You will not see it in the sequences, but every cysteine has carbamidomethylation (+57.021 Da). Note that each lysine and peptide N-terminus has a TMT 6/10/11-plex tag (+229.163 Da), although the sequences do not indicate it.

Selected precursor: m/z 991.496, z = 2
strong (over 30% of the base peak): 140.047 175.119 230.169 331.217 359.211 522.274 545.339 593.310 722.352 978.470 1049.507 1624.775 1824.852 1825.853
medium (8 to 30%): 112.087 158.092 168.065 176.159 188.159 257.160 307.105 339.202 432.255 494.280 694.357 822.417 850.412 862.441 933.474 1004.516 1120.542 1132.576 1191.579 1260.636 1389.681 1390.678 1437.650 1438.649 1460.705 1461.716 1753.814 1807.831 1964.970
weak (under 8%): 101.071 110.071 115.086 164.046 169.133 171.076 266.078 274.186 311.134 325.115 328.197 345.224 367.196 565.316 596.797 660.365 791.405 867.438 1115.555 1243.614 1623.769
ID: EYAEQQAAAMDLSAVR
Assignment confidence: near certain
Next best: -
Modified residues: only the fixed ones
Theoretical neutral mass: 1980.9778 Da
Backbone bonds with an ion: 15 of 15
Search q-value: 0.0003
Source protein: NF-kappaB-Cys (E5G601)
Location: 223-238
Precursor neutral mass: 1980.977 Da
Assignments: 545.34: y(5), 175.12: y(1), 359.21: b(1), 230.17: whole tag, 522.27: b(2), 722.35: b(4), 1049.51: b(7), 331.22: a(1), 593.31: b(3), 978.47: b(6), 850.41: b(5), 1120.54: b(8), 1004.52: y(10), 494.28: a(2), 1260.64: y(12), 862.44: y(8), 694.36: a(4), 257.16: y(2)-NH3, 933.47: y(9), 158.09: y(1)-NH3, 1191.58: b(9), 1460.71: y(14), 432.26: y(4), 1437.65: b(11), 1132.58: y(11), 112.09: Imm-R-NH3, 1389.68: y(13), 822.42: a(5), 565.32: a(3), 1623.77: y(15), 274.19: y(2), 1115.56: y(11)-NH3, 660.37: y(6), 791.41: y(7), 328.20: y(3)-NH3, 101.07: Imm-Q, 1243.61: y(12)-NH3, 345.22: y(3)

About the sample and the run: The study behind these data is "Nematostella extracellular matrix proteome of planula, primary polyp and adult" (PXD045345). The analysed material came from Nematostella vectensis. Sample conditions: material: decellularized mesoglea (extracellular matrix). The protease here was trypsin. These spectra were measured on Q Exactive.